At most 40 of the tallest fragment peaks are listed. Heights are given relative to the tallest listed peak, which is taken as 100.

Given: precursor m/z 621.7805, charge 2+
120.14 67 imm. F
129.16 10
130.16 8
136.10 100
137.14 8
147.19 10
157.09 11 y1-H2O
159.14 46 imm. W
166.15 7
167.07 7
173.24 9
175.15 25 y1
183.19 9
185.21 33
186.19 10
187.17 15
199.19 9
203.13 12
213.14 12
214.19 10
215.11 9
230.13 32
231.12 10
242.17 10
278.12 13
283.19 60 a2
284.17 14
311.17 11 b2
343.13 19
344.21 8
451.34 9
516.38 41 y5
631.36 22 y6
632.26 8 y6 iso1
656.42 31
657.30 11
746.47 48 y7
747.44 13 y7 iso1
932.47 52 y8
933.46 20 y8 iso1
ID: YFWDDGNGLR
Confidence in the match: high
Mods: none
Formula: C57H75N15O17
Mass error: -0.1 ppm
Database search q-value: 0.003
Species: Apis mellifera
Precursor neutral mass: 1241.546 Da
Cleavage: one end was not made by the enzyme

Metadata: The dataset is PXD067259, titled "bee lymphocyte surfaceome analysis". Organism: Apis mellifera. Digested with trypsin. Fragmentation by HCD; spectra measured on Orbitrap Exploris 240. Low-resolution MS/MS; allow 0.5 m/z on fragment masses.